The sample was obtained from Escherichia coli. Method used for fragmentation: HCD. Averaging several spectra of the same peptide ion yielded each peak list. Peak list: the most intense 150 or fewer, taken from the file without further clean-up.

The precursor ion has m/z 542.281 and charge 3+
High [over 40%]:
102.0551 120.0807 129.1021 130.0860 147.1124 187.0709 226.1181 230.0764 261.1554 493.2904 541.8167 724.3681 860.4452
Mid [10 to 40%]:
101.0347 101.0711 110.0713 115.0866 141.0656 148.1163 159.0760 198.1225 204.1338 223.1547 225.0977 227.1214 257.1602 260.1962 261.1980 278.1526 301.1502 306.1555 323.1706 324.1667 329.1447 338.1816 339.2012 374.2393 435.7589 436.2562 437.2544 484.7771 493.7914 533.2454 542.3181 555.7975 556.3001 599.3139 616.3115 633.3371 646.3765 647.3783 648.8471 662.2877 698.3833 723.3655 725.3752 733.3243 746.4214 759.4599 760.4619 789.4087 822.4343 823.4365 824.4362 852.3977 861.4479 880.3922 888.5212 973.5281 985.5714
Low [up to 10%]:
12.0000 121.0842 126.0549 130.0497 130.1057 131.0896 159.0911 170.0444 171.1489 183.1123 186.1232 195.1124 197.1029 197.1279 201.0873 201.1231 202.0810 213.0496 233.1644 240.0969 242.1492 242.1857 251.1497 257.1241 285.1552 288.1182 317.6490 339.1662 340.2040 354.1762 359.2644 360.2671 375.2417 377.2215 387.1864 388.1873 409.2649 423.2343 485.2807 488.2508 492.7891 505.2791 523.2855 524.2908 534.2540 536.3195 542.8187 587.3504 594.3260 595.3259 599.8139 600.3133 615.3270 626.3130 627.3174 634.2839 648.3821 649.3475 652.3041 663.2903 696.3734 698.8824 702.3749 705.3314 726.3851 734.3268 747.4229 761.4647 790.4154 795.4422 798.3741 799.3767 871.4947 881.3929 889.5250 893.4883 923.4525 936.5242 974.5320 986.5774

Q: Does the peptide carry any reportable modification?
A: Yes. Reportable: carbamylation on the N-terminus.

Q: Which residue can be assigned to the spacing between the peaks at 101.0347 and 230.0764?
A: The spacing of 129.0417 matches glutamate (E), whose residue mass is 129.0426.

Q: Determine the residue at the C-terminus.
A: Residue: lysine (K).

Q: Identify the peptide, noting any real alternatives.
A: (carb)-GEVVSHIASDNVLGGK (firm, 99%)

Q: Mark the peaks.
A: 147.1124 is y1, 129.1021 is y1-H2O, 130.0860 is y1-NH3, 230.0764 is b2, 102.0551 is imm. E, 860.4452 is y9, 261.1554 is y3, 374.2393 is y4, 101.0347 is b1, 324.1667 is internal VSH, 110.0713 is imm. H, 555.7975 is y11++, 973.5281 is y10, 338.1816 is internal SHI, 599.3139 is y12++, 789.4087 is y8, 437.2544 is internal VSHI, 861.4479 is y9 isotope, 329.1447 is b3, 698.3833 is y14++, 204.1338 is y2, 648.8471 is y13++, 556.3001 is y11++ isotope, 148.1163 is y1 isotope, 306.1555 is internal VSH-H2O, 301.1502 is a3, 974.5320 is y10 isotope, 599.8139 is y12++ isotope, 587.3504 is y6, 130.1057 is y1-H2O isotope, 423.2343 is internal VVSH, 649.3475 is y13++ isotope, 698.8824 is y14++ isotope, 131.0896 is y1-NH3 isotope, 387.1864 is internal IASD, 186.1232 is y2-H2O, 790.4154 is y8 isotope, 923.4525 is b9, 600.3133 is y12++ 2nd isotope, 652.3041 is b6, 317.6490 is b6-H2O++, 202.0810 is a2, 702.3749 is y7, 375.2417 is y4 isotope

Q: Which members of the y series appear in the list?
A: y1, y2, y3, y4, y6, y7, y8, y9, y10, y11, y12, y13 and y14.